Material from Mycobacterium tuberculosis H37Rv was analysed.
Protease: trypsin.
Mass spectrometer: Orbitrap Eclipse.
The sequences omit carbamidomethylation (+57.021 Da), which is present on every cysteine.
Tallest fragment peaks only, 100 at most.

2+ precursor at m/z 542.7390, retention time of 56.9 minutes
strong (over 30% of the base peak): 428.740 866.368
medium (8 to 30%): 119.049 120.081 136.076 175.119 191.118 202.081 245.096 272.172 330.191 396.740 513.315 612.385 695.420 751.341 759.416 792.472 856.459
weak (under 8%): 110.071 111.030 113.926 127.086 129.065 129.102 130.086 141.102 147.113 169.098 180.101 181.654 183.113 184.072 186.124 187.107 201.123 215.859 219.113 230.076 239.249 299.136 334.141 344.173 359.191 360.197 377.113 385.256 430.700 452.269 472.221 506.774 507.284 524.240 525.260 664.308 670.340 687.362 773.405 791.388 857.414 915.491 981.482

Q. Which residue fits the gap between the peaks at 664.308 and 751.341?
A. The residue mass of serine (S) is 87.032, which matches the gap of 87.033.

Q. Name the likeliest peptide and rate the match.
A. AFDSTDWSR - 98%

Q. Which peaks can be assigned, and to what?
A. 120.081 (immonium F), 175.119 (y1), 191.118 (a2), 219.113 (b2), 334.141 (b3), 664.308 (y5), 751.341 (y6), 866.368 (y7)
Likely also present: NDPM(ox)VQIPR, 2+, precursor 543.27. Ions: 230.076 (b2), 272.172 (y2), 385.256 (y3), 513.315 (y4), 612.385 (y5), 759.416 (y6)